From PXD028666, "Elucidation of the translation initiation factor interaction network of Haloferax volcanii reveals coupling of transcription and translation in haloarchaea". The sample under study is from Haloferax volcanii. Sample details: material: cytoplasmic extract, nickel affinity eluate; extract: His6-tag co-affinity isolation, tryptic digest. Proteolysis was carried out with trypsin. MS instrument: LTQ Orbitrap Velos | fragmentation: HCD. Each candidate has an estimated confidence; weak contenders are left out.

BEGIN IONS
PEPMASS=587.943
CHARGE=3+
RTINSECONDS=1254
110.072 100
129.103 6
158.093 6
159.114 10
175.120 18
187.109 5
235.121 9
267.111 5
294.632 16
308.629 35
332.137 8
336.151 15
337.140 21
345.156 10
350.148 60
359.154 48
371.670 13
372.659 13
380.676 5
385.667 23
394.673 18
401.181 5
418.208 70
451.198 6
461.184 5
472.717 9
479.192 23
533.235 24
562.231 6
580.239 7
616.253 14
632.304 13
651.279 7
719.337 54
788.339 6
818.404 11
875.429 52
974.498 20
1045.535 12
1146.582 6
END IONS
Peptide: HPDEHTAVGVSVDGGER
Probability: 99%
Modified residues: none
Theoretical neutral mass: 1760.8078 Da
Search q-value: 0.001
Ions assigned:
m/z 175.120: y1
m/z 418.208: y4
m/z 533.235: y5
m/z 632.304: y6
m/z 719.337: y7
m/z 818.404: y8
m/z 875.429: y9
m/z 974.498: y10
m/z 1045.535: y11
m/z 1146.582: y12
m/z 235.121: b2
m/z 350.148: b3
m/z 479.192: b4
m/z 616.253: b5
m/z 308.629: b5(2+)
m/z 359.154: b6(2+)
m/z 788.339: b7
m/z 394.673: b7(2+)
m/z 472.717: b9(2+)
m/z 158.093: y1-NH3
m/z 401.181: y4-NH3
m/z 332.137: b3-H2O
m/z 461.184: b4-H2O
m/z 385.667: b7-H2O(2+)
m/z 451.198: a4
m/z 159.114: int VS-CO
m/z 187.109: int VS
m/z 267.111: int EH
m/z 580.239: int PDEHT
m/z 651.279: int PDEHTA
m/z 110.072: imm. H